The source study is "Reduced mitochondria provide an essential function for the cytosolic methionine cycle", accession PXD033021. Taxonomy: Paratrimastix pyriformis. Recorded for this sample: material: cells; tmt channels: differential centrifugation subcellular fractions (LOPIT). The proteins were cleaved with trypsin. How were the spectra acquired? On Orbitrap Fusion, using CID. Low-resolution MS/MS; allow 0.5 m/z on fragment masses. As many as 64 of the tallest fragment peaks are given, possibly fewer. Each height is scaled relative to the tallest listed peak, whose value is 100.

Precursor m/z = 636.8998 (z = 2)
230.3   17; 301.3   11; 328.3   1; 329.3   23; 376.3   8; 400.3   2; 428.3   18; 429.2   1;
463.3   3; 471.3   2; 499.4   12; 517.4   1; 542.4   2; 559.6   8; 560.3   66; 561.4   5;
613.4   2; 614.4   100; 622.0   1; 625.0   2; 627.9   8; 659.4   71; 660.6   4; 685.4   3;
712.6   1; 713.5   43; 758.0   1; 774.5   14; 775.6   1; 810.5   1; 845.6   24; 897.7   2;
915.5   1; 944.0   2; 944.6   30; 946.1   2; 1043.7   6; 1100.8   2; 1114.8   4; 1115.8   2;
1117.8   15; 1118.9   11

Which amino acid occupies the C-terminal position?
K (lysine).

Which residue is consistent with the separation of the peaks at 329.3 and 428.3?
Peak-to-peak difference 99.0; matches valine (V), residue mass 99.1.

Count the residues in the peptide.
8 amino acid residues.

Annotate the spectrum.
{"y1": 376.3, "y2": 463.3, "y3": 560.3, "y4": 659.4, "y5": 774.5, "y6": 845.6, "y7": 944.6, "b1": 329.3, "b2": 428.3, "b3": 499.4, "b4": 614.4, "b5": 713.5, "b7": 897.7, "a1": 301.3, "a2": 400.3, "a5": 685.4, "precursor-H2O²⁺": 627.9, "b2 isotope": 429.2, "y3 isotope": 561.4, "y5 isotope": 775.6}

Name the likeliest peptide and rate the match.
[+229.1629]-VVADVPSK[+229.1629]
Certainty: confident, 99%

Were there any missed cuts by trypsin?
There are none.